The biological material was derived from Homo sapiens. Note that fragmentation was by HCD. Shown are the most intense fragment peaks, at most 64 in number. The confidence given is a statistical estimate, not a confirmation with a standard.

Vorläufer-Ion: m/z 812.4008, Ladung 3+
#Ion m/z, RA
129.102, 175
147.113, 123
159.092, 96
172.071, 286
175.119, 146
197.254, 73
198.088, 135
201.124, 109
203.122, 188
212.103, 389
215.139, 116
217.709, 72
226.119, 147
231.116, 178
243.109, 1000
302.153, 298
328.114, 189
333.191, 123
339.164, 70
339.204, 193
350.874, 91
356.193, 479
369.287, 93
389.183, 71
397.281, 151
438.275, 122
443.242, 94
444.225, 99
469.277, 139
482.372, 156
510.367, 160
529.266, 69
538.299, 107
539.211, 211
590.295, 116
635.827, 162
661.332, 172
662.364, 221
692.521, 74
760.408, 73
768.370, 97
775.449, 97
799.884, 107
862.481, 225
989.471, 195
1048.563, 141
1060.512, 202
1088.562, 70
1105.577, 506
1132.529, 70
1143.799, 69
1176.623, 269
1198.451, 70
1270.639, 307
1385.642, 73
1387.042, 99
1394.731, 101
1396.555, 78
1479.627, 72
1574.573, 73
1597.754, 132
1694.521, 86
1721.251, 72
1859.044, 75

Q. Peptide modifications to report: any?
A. Yes. Modification(s): carbamylation on the N-terminus.

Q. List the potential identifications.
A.
1) [Carbamyl]-QALLSAPNPDDPLANDVAEQWK (very high, 99%)

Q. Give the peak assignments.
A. y1-H2O at 129.102, y1 at 147.113, imm W at 159.092, b1 at 172.071, b2 at 243.109, internal PDD at 328.114, y2 at 333.191, b3-NH3 at 339.164, b3 at 356.193, y3-H2O at 443.242, y3-NH3 at 444.225, b4 at 469.277, b5-H2O at 538.299, internal PNPDD at 539.211, y4 at 590.295, y11^2+ at 635.827, y5 at 661.332, y6 at 760.408, y8 at 989.471, y9 at 1060.512, y11 at 1270.639, y14 at 1597.754

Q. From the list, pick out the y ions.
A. y1, y2, y4, y5, y6, y8, y9, y11 and y14.

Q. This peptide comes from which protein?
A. Ubiquitin-conjugating enzyme E2 N (UBE2N, P61088), residues 109 to 130.

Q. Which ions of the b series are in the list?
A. b1, b2, b3 and b4.